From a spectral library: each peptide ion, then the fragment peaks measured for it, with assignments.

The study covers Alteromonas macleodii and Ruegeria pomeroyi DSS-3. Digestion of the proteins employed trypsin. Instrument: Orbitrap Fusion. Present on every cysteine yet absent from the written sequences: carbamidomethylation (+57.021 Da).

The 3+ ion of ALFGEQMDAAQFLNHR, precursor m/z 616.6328
157.133 999 a2
159.076 99 internal-GE-CO
169.133 724
175.119 347 y1
177.102 87 internal-FG-CO
183.113 52
185.128 417 b2
187.071 205 internal-GE
197.128 348
199.108 66
201.123 526
205.097 200 internal-FG
213.087 69
227.102 111
229.118 155
233.164 98
240.097 100 internal-EQ-H2O
242.149 53
258.108 141 internal-EQ
312.178 263 y2
315.129 220 internal-GEQ
318.110 55 internal-MDA
326.170 206
334.139 121 internal-FGE
351.165 81
358.104 74
375.133 72 internal-QMD
403.186 309
409.193 49 y3-NH3
413.181 57
418.219 67
426.220 308 y3
429.142 86
443.238 56 y7 2+
446.172 60 internal-GEQM
462.198 104 internal-FGEQ
478.756 64 y8 2+
521.780 71
522.280 98 y4-NH3
536.269 64 y9 2+
539.305 293 y4
579.270 171
601.790 94 y10 2+
656.812 71 y11-H2O 2+
657.307 163 y11-NH3 2+
665.817 67 y11 2+
686.371 489 y5
708.312 69
758.851 162 y13 2+
759.350 164 b7-H2O
797.405 96 y6-NH3
805.365 989
814.430 360 y6
832.383 106 y14 2+
868.444 50 y7-NH3
885.468 370 y7
905.434 59
956.504 350 y8
1001.485 220
1002.487 302
1042.551 66
1054.503 78 y9-NH3
1071.531 408 y9
1202.572 287 y10
Chance of being right: 0.99

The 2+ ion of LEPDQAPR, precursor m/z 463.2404
152.107 15
157.097 17
158.092 27 y1-NH3
170.117 17
172.072 256
175.119 96 y1
180.113 23
181.097 17
185.092 106 internal-PD-CO
195.113 15
197.129 31
209.092 19
212.139 25
213.087 132 internal-PD
215.139 577 a2
216.098 27 internal-DQ-CO
226.119 65
226.154 25
242.113 19
243.134 203 b2
244.092 25 internal-DQ
244.165 81
255.145 147 y2-NH3
257.160 24
267.145 25
268.129 70
272.171 178 y2
285.156 221
313.149 33
322.174 67 b3-H2O
326.181 20 y3-NH3
331.197 64
333.172 33 y6-H2O 2+
333.664 39 y6-NH3 2+
341.146 106 internal-PDQ
342.177 579 y6 2+
343.211 139 y3
359.030 30
359.203 40
360.028 23
370.171 18
382.171 41
400.182 86
412.183 65 internal-PDQA
439.708 19
453.258 57 y4-H2O
454.240 80
459.257 28
470.239 23
471.267 642 y4
487.263 65
509.754 20
515.243 30
523.758 15
546.286 63
569.271 39 y5-NH3
586.293 422 y5
607.318 17
625.333 56
643.340 582
666.322 39 y6-NH3
683.346 999 y6
794.378 23 y7-H2O
812.393 25 y7
Chance of being right: 0.99

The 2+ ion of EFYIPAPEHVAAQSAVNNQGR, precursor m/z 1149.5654
162.042 14
169.097 28 internal-PA
175.119 26 y1
180.961 14
227.103 22 internal-PE
231.112 29
232.140 31 y2
249.123 175 a2
249.159 36
259.108 24 b2-H2O
277.118 546 b2
277.149 19
298.139 19 internal-APE
364.161 87 internal-PEH
394.174 91
395.192 38 internal-PAPE
419.202 19
422.170 197 b3-H2O
440.181 521 b3
463.231 34 internal-PEHV
474.237 21 y4
504.255 22
525.269 28 a4
532.251 70 internal-PAPEH
535.260 22 b4-H2O
553.269 63 b4
588.281 37 y5
605.301 31 internal-PEHVAA
631.316 109 internal-PAPEHV
676.344 38 y13 2+
687.348 28 y6
702.351 28
758.391 32 y7
780.873 22 y15-NH3 2+
789.393 246 y15 2+
824.909 31 y16 2+
845.420 137 y8
846.436 30
864.933 62 y17-NH3 2+
873.438 595 y17 2+
901.449 27
929.974 70 y18 2+
973.474 119 y9
1044.519 149 y10
1084.519 28 b9
1115.557 358 y11
1140.545 82 prec-H2O 2+
1141.055 142 prec-NH3 2+
1184.585 28
1214.619 242 y12
1215.644 72
1351.678 162 y13
1480.720 28 y14
1577.783 336 y15
1648.798 85 y16
1728.826 96 y17-NH3
1729.851 59
1745.862 999 y17
Chance of being right: 0.99